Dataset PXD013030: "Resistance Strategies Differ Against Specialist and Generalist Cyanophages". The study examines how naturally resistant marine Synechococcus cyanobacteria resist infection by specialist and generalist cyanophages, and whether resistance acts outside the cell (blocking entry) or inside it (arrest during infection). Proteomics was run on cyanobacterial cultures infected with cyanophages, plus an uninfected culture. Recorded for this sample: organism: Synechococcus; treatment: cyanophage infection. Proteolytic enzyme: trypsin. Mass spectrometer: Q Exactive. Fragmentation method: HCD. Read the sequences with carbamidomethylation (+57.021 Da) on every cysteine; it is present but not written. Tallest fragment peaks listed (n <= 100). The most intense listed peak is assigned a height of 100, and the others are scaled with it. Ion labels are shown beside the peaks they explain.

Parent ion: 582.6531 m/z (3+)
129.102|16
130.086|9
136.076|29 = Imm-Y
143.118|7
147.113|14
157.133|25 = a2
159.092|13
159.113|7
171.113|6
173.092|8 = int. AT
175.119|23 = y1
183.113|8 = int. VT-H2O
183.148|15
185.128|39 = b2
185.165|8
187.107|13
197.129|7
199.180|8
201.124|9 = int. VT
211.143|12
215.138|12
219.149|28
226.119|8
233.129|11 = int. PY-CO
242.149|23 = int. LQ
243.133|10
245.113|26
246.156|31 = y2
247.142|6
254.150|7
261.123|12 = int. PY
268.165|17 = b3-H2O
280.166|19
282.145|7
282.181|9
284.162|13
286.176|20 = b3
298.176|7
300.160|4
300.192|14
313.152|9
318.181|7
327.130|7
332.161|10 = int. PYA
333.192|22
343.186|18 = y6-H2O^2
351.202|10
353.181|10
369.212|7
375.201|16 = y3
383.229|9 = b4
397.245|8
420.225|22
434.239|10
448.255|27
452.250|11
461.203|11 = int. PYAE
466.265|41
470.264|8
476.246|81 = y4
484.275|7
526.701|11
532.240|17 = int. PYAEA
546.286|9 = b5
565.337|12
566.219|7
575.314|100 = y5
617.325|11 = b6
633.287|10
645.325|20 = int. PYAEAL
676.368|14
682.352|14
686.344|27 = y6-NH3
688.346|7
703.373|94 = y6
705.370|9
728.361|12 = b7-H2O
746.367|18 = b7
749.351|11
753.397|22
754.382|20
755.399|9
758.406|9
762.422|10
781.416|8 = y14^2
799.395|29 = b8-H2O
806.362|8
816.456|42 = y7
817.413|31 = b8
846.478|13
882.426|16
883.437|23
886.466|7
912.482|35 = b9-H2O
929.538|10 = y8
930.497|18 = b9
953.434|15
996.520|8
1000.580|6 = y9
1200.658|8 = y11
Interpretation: LATPYAEALLQVTEAR
ID confidence: 99%
Modified residues: none | Formula: C78H128N20O25 | Calculated monoisotopic mass: 1744.9359 Da | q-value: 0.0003 | Observed mass: 1744.937 Da | Peptide ends: one end was not made by the enzyme